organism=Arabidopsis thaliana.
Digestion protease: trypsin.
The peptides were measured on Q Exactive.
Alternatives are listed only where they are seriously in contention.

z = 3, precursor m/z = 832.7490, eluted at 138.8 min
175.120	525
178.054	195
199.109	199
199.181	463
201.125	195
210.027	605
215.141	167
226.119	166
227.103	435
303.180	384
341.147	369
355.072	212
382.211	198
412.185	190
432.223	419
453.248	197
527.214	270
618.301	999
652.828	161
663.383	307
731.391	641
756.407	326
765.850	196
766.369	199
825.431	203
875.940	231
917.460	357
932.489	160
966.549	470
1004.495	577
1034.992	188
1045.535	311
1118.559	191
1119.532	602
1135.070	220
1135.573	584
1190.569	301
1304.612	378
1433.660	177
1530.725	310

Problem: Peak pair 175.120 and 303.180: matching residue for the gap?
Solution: The separation is 128.060, consistent with glutamine (Q) at residue mass 128.059.

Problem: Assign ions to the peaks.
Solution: y1 (175.120), PE-CO internal (199.109), PE internal (227.103), y2 (303.180), PEN internal (341.147), PGIN internal (382.211), PENA internal (412.185), y3 (432.223), PGINA internal (453.248), PENAD internal (527.214), y4 (618.301), y5 (731.391), b8 (756.407), y12++ (765.850), y6 (917.460), b10 (966.549), y7 (1004.495), y8 (1119.532), y9 (1190.569), y10 (1304.612), y11 (1433.660), y12 (1530.725)

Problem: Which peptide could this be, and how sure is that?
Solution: VGFPGINAPIPENADSWLWEQR
Probability correct: 99%

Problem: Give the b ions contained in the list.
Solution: b8 and b10.

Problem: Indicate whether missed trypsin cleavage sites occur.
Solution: No, none.

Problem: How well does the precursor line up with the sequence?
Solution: By calculation the m/z is 832.7484, which means an error of +0.7 ppm.